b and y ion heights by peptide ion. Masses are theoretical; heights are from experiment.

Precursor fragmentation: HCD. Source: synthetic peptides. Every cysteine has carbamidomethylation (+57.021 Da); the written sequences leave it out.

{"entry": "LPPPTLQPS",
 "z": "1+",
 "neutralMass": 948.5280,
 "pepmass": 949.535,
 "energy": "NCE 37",
 "moz": [106.050, 203.103, 211.144, 308.197, 331.161, 405.250, 506.297, 619.381, 642.346, 739.398, 747.440, 836.451],
 "intensity": [6.0, 19.0, 53.0, 23.0, 3.0, 4.0, 35.0, 8.0, 11.0, 100.0, 11.0, 41.0],
 "ann": ["y_1", "y_2", "b_2", "b_3", "y_3", "b_4", "b_5", "b_6", "y_6", "y_7", "b_7", "y_8"]}

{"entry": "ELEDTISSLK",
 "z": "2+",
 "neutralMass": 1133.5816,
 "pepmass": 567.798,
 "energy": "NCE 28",
 "moz": [147.113, 243.134, 260.197, 347.229, 372.177, 434.261, 547.345, 648.393, 763.420, 892.462],
 "intensity": [19.0, 31.0, 10.0, 25.0, 3.0, 100.0, 37.0, 36.0, 57.0, 40.0],
 "ann": ["y_1", "b_2", "y_2", "y_3", "b_3", "y_4", "y_5", "y_6", "y_7", "y_8"]}

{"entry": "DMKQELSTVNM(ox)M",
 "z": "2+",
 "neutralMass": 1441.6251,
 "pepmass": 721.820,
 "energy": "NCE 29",
 "moz": [150.058, 247.075, 297.094, 375.170, 411.137, 503.228, 510.205, 573.777, 611.253, 632.271, 647.294, 698.285, 745.355, 811.369, 832.387, 933.435, 1032.503, 1146.546, 1196.565],
 "intensity": [39.0, 8.0, 75.0, 10.0, 100.0, 16.0, 18.0, 11.0, 8.0, 26.0, 47.0, 14.0, 47.0, 10.0, 15.0, 13.0, 16.0, 10.0, 7.0],
 "ann": ["y_1", "b_2", "y_2", "b_3", "y_3", "b_4", "y_4", "b_10(2+)", "y_5", "b_5", "b_11(2+)", "y_6", "b_6", "y_7", "b_7", "b_8", "b_9", "b_10", "y_10"]}

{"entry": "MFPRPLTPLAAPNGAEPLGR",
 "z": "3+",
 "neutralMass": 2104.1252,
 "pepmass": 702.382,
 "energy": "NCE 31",
 "moz": [175.119, 221.642, 232.140, 279.116, 345.224, 422.231, 442.277, 455.741, 470.757, 491.259, 527.299, 532.270, 562.818, 571.320, 598.336, 629.323, 631.846, 642.357, 682.370, 699.378, 742.407, 813.421, 843.455, 910.474, 914.015, 981.511, 1052.548, 1053.591, 1124.629, 1165.632, 1195.666],
 "intensity": [6.0, 1.0, 2.0, 10.0, 1.0, 2.0, 36.0, 50.0, 9.0, 7.0, 9.0, 2.0, 10.0, 12.0, 2.0, 2.0, 2.0, 8.0, 1.0, 29.0, 2.0, 26.0, 24.0, 100.0, 11.0, 11.0, 10.0, 12.0, 13.0, 2.0, 35.0],
 "ann": ["y_1", "y_4(2+)", "y_2", "b_2", "y_3", "b_7(2+)", "y_4", "y_9(2+)", "b_8(2+)", "y_10(2+)", "b_9(2+)", "b_4", "b_10(2+)", "y_5", "b_11(2+)", "b_5", "y_13(2+)", "y_6", "y_14(2+)", "y_7", "b_6", "y_8", "b_7", "y_9", "y_18(2+)", "y_10", "y_11", "b_9", "b_10", "y_12", "b_11"]}

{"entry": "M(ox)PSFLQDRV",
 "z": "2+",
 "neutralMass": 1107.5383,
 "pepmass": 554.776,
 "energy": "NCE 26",
 "moz": [118.086, 245.095, 274.187, 315.682, 332.127, 389.214, 432.732, 479.196, 481.259, 496.237, 517.273, 592.280, 630.357, 720.339, 777.425, 835.365, 864.457, 961.510],
 "intensity": [2.4, 75.9, 20.5, 8.4, 14.5, 39.8, 3.6, 7.2, 49.4, 21.7, 87.9, 10.8, 69.9, 4.8, 72.3, 3.6, 100.0, 50.6],
 "ann": ["y_1", "b_2", "y_2", "y_5(2+)", "b_3", "y_3", "y_7(2+)", "b_4", "y_8(2+)", "b_8(2+)", "y_4", "b_5", "y_5", "b_6", "y_6", "b_7", "y_7", "y_8"]}

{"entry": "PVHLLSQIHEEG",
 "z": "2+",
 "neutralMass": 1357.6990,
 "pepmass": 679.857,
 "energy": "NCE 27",
 "moz": [197.128, 334.187, 447.271, 471.183, 513.298, 560.355, 577.819, 581.796, 584.267, 631.330, 642.341, 775.446, 799.358, 888.530, 912.442, 1025.526, 1162.585],
 "intensity": [10.0, 30.0, 23.0, 30.0, 19.0, 22.0, 24.0, 100.0, 9.0, 11.0, 24.0, 8.0, 36.0, 17.0, 28.0, 32.0, 19.0],
 "ann": ["b_2", "b_3", "b_4", "y_4", "b_9(2+)", "b_5", "b_10(2+)", "y_10(2+)", "y_5", "y_11(2+)", "b_11(2+)", "b_7", "y_7", "b_8", "y_8", "y_9", "y_10"]}

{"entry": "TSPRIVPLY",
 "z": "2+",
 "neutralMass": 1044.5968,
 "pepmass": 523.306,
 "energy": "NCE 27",
 "moz": [182.081, 189.087, 295.165, 327.700, 376.227, 392.218, 429.266, 432.769, 442.241, 491.286, 555.325, 654.393, 857.524, 864.530],
 "intensity": [81.0, 16.0, 14.0, 12.0, 87.0, 72.0, 10.0, 25.0, 1.0, 2.0, 4.0, 100.0, 25.0, 78.0],
 "ann": ["y_1", "b_2", "y_2", "b_6(2+)", "b_7(2+)", "y_3", "y_7(2+)", "b_8(2+)", "b_4", "y_4", "b_5", "b_6", "y_7", "b_8"]}

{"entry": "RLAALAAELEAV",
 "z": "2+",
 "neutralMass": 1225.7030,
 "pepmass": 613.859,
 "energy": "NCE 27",
 "moz": [118.086, 189.123, 298.698, 318.166, 334.216, 341.230, 398.737, 412.267, 431.250, 455.279, 519.801, 525.351, 555.319, 596.388, 667.425, 796.468, 909.552, 1038.594, 1109.631],
 "intensity": [12.0, 38.0, 2.0, 6.0, 11.0, 2.0, 50.0, 2.0, 3.0, 66.0, 53.0, 11.0, 8.0, 17.0, 24.0, 100.0, 40.0, 51.0, 10.0],
 "ann": ["y_1", "y_2", "b_6(2+)", "y_3", "b_7(2+)", "b_3", "b_8(2+)", "b_4", "y_4", "b_9(2+)", "b_10(2+)", "b_5", "b_11(2+)", "b_6", "b_7", "b_8", "b_9", "b_10", "b_11"]}

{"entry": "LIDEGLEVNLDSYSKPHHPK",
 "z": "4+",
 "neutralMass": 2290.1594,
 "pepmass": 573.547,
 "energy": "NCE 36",
 "moz": [147.113, 227.175, 244.166, 342.202, 381.224, 497.267, 528.266, 540.783, 598.296, 615.336, 641.350, 654.838, 711.860, 743.431, 761.394, 770.393, 825.915, 830.463, 993.526, 1080.558, 1195.585],
 "intensity": [63.0, 29.0, 100.0, 9.0, 29.0, 9.0, 41.0, 27.0, 30.0, 83.0, 14.0, 18.0, 27.0, 11.0, 15.0, 17.0, 12.0, 26.0, 8.0, 10.0, 16.0],
 "ann": ["y_1", "b_2", "y_2", "b_3", "y_3", "y_8(2+)", "b_5", "y_9(2+)", "y_10(2+)", "y_5", "b_6", "y_11(2+)", "y_12(2+)", "y_6", "y_13(2+)", "b_7", "y_14(2+)", "y_7", "y_8", "y_9", "y_10"]}

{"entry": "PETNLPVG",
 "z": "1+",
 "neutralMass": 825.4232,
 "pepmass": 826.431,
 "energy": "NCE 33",
 "moz": [227.103, 272.160, 328.150, 385.245, 442.193, 555.277, 652.330],
 "intensity": [40.0, 49.0, 41.0, 6.0, 100.0, 85.0, 5.0],
 "ann": ["b_2", "y_3", "b_3", "y_4", "b_4", "b_5", "b_6"]}